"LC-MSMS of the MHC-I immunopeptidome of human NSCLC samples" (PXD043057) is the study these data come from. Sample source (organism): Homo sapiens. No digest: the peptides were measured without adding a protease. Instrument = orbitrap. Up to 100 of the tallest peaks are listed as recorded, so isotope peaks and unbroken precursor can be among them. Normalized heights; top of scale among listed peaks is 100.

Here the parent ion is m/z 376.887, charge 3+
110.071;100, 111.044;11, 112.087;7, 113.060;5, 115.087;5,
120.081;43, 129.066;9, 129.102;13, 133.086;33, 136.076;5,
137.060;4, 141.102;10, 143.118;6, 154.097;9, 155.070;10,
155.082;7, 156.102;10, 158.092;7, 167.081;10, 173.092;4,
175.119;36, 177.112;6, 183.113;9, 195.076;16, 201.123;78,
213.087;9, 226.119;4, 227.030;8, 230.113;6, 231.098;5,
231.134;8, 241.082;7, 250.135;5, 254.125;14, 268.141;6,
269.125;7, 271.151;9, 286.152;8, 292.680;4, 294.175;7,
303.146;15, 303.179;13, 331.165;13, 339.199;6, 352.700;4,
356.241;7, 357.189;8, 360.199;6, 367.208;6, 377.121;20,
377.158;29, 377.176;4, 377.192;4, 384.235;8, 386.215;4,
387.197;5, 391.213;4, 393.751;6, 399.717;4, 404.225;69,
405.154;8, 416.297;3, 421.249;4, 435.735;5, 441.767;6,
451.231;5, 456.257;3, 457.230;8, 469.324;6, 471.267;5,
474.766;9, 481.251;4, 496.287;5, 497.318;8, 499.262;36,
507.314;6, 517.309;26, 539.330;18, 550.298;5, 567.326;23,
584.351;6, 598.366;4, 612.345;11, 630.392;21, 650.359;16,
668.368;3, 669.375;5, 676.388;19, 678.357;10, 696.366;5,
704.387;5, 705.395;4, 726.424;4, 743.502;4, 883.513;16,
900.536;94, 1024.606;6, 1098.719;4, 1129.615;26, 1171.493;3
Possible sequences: {"DLNRLITQR": 0.99}
Chemical formula: C47H85N17O15 | Monoisotopic mass: 1127.6411 Da | Backbone bonds with an ion: 8 of 8 | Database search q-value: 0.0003 | Order taken from the database: none
Interpreted peaks: 112.087 (Imm-R-17), 158.092 (y1-17), 175.119 (y1), 201.123 (a2), 250.135 (b4^2), 286.152 (y2-17), 303.179 (y2), 384.235 (int LNR), 386.215 (y3-18), 387.197 (y3-17), 393.751 (y6^2), 404.225 (y3), 441.767 (y7-18^2), 471.267 (a4), 481.251 (b4-18), 497.318 (int LNRL), 499.262 (b4), 507.314 (y8^2), 517.309 (y4), 584.351 (a5), 612.345 (b5), 630.392 (y5), 883.513 (y7-17), 900.536 (y7)